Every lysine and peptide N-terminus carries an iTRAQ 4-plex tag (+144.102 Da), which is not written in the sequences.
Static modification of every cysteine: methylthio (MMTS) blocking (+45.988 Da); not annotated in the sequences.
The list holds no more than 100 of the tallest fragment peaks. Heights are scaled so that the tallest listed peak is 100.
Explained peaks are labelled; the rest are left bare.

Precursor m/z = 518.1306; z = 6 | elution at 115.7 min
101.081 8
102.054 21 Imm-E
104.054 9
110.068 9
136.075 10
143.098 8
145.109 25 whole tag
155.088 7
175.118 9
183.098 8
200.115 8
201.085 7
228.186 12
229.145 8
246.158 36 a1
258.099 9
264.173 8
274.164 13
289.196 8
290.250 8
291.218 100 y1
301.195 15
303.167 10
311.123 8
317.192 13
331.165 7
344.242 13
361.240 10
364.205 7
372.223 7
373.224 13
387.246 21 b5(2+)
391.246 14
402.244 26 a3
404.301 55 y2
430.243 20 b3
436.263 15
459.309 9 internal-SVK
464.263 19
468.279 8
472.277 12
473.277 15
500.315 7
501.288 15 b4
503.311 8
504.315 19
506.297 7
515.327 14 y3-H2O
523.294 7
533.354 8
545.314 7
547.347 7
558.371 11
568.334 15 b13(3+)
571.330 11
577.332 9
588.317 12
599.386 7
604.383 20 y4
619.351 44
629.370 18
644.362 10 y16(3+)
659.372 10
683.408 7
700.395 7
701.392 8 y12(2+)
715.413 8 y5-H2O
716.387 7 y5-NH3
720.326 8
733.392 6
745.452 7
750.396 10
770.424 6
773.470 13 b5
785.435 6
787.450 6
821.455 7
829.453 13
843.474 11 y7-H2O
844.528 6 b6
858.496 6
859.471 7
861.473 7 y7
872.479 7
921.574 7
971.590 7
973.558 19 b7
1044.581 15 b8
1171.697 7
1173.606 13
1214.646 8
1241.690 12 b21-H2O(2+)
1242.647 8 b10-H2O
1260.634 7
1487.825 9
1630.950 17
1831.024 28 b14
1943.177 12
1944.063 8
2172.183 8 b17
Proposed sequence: EGVAKAEAESVKAQLVEAGAEAEIK
Conf.: 99%
Next best: none close
Chemical formula: C124[13C]12H231N33[15N]4O44
Error: +4.5 ppm
Bond coverage: 14 of 24
Neutral mass: 3102.740 Da
Residues the ladder does not order: E1-V3, S10-A13, L15-E17, G19-E21, A22-E23

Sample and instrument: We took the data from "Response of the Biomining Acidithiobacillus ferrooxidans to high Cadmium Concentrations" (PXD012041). Sample organism: Acidithiobacillus ferrooxidans ATCC 53993. Sample conditions: strain: ATCC 53993; material: cells; itraq mix: control (114), adapted to 100 mM CdSO4 (115), 60 min shock in 75 mM CdSO4 (116). The digest was prepared with trypsin. The instrument used was TripleTOF 5600.